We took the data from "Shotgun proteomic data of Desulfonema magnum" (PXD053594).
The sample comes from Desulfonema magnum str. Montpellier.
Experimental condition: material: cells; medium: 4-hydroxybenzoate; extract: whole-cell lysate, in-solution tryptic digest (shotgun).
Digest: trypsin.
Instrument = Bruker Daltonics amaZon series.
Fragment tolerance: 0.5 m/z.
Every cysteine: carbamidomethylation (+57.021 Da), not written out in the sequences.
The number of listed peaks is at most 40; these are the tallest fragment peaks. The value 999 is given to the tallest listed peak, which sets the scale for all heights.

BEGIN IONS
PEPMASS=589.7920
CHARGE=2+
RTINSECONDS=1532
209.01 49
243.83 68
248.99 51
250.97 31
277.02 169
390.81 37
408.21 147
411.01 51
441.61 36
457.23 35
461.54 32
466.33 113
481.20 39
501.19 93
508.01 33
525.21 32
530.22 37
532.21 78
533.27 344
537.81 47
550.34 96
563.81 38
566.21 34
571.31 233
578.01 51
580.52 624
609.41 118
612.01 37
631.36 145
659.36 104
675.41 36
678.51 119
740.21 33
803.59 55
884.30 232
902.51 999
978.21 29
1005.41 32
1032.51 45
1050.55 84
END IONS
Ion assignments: y5 = 550.34, y6 +Q = 678.51, y8 +SH = 902.51, y9(2+) +Y = 533.27, b2 +IY = 277.02, b4 +SH = 501.19, b9 = 1032.51, y5-H2O = 532.21, b6-NH3 = 740.21, prec-H2O(2+) = 580.52
Suggested sequence: IYSHQQGFAK (prob. 0.99)
Monoisotopic mass: 1177.5880 Da | Error: -15.7 ppm | Matched intensity: 56% | Backbone bonds with an ion: 5 of 9 | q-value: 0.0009 | Species: Desulfonema magnum